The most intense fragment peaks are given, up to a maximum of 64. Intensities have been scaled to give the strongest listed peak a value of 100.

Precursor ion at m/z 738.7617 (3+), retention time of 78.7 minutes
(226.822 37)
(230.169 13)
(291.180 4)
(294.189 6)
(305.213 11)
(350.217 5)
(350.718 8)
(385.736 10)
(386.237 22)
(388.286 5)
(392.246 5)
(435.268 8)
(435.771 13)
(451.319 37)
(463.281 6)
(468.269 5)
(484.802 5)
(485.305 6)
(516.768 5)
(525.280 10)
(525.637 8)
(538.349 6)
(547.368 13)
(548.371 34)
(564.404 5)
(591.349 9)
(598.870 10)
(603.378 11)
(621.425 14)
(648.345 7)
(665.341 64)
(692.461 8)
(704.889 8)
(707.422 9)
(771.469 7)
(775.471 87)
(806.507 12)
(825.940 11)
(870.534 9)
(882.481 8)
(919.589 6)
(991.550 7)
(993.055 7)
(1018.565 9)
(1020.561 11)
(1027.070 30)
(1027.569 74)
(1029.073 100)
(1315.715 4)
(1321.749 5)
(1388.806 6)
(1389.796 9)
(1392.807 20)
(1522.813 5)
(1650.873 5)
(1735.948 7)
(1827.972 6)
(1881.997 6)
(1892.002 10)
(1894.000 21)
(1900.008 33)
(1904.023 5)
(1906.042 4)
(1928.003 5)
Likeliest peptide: (+304.21)-SASDIRDVFINAGIK(+304.21)
Estimated probability: 99%
Precursor mass error: -1.5 ppm
Intensity explained: 33%
Bond coverage: 10 of 14
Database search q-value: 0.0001
Peak identities: 775.471 (y11 2+); 665.341 (b4); 451.319 (y1); 621.425 (y3); 806.507 (y5); 305.213 (cleaved tag); 825.940 (b13 2+); 525.280 (b7 2+); 704.889 (b10 2+); 882.481 (b14 2+); 692.461 (y4); 648.345 (b9 2+); 919.589 (y6); 463.281 (b2); 564.404 (y2); 392.246 (b1); 516.768 (b7-NH3 2+); 1522.813 (b11); 1650.873 (b13)

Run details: Digestion protease: trypsin. Which instrument? Orbitrap Fusion Lumos.